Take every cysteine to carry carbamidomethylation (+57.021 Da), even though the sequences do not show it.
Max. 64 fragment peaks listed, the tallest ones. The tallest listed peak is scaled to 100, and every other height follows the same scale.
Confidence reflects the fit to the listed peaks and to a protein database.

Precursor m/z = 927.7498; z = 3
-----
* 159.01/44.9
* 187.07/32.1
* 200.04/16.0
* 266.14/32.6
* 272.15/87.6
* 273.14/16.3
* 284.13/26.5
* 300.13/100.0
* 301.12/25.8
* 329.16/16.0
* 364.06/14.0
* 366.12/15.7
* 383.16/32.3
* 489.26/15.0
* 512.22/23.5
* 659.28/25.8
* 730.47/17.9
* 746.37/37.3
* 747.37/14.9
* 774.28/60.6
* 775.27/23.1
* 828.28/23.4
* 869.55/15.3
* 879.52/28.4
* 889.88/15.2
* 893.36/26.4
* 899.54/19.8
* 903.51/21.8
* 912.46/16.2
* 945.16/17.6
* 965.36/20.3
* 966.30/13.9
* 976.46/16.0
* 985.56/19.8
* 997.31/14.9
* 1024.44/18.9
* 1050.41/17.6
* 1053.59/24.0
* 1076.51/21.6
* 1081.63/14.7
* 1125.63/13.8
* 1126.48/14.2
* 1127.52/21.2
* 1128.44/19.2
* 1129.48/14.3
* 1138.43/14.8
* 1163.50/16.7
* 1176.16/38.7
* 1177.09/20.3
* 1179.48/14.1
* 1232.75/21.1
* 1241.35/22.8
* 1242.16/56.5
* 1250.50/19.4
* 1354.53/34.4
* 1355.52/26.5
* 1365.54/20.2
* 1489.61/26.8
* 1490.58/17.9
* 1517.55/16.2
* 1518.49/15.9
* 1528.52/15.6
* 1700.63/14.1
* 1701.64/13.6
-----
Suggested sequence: LWMTSGHWQHYSENMFSFEVEK(+8.01) (99%)
Modified residues: a heavy SILAC label on K22
Precursor error: +1.2 ppm
Intensity explained: 51%
Source protein: Threonine--tRNA ligase 1, cytoplasmic (TARS1, P26639)
Order not shown by the fragments: L1-W2, S5-G6, H7-Q9, S12-E13, E21-K22
Peak annotations: 159.01 (Imm-W); 266.14 (y2-H2O); 272.15 (a2); 284.13 (y2); 300.13 (b2); 366.12 (y3-NH3); 383.16 (y3); 512.22 (y4); 659.28 (y5); 746.37 (y6); 747.37 (y6 isotope); 828.28 (y13++ or y20+++); 879.52 (b14++); 893.36 (y7); 945.16 (b15++); 1024.44 (y8); 1053.59 (y16++); 1125.63 (y18++); 1126.48 (b18-H2O++); 1127.52 (b9); 1138.43 (y9); 1176.16 (y19++); 1250.50 (y10-NH3); 1354.53 (y11); 1355.52 (y11 isotope); 1517.55 (y12); 1518.49 (y12 isotope)

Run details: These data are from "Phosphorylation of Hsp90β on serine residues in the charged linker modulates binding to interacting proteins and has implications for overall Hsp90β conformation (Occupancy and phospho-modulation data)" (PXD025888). Sample: Homo sapiens. Acquisition was done on Orbitrap Fusion. Expect fragment mass errors of up to 0.5 m/z.